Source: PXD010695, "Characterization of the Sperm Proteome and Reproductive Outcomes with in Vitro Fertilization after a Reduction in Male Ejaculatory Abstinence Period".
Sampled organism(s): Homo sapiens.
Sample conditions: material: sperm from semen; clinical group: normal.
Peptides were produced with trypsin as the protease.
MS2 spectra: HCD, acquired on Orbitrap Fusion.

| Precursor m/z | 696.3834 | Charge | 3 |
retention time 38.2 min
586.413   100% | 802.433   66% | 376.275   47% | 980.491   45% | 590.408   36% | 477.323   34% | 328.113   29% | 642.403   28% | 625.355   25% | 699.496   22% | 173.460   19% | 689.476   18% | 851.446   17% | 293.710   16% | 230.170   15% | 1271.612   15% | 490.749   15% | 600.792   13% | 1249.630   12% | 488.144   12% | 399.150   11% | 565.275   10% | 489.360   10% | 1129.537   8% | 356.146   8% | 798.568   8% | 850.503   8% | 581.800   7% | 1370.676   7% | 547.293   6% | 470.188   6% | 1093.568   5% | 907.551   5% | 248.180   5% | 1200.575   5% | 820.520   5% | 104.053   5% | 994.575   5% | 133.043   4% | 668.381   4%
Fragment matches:
immonium M	104.053
intact tag	230.170
internal-PEE	356.146
y1	376.275
y2	477.323
y3	590.408
b3	625.355
y4	689.476
y5	820.520
b5	851.446
y6	907.551
b6	980.491
y7	994.575
b7	1093.568
b9-H2O	1249.630
Rank 1: [+229.1629]-TFFPEEISSMVLTK[+229.1629] [0.90]
Modified residues: a TMT 6/10/11-plex tag on the N-terminus and a TMT 6/10/11-plex tag on K14; Chemical formula: C91[13C]8H157N17[15N]2O27S; Theoretical neutral mass: 2086.1426 Da; Protein's organism: Homo sapiens; Stretches of unproven order: T1-F3, P4-E5